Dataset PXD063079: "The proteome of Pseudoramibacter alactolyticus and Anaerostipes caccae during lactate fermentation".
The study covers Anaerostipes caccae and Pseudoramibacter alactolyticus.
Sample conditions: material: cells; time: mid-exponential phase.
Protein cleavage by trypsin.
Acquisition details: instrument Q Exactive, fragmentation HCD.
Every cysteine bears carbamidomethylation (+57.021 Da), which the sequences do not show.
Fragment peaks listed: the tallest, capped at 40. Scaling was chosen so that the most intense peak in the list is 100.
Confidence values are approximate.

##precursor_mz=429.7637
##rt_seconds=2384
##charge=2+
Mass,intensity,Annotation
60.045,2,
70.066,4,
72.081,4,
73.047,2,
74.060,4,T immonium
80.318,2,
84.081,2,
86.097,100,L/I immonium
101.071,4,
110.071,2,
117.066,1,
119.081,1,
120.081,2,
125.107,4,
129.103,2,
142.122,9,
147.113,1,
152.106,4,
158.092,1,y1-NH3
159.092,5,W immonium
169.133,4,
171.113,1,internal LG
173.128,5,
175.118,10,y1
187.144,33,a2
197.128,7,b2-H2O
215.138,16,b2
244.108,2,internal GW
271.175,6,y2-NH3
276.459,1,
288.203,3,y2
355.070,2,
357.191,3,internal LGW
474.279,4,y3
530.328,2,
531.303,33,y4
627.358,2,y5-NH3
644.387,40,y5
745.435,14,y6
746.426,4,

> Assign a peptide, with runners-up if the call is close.
- LTLGWIR	near certain

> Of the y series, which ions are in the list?
y1, y2, y3, y4, y5 and y6.

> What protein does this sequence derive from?
Inosine 5-monophosphate dehydrogenase (HMP0721_0243, E6ME10, Pseudoramibacter alactolyticus), residues 272 to 278.

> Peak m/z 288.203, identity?
It is y2 at m/z 288.203: the last 2 residues (IR), charge 1+.

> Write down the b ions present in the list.
b2.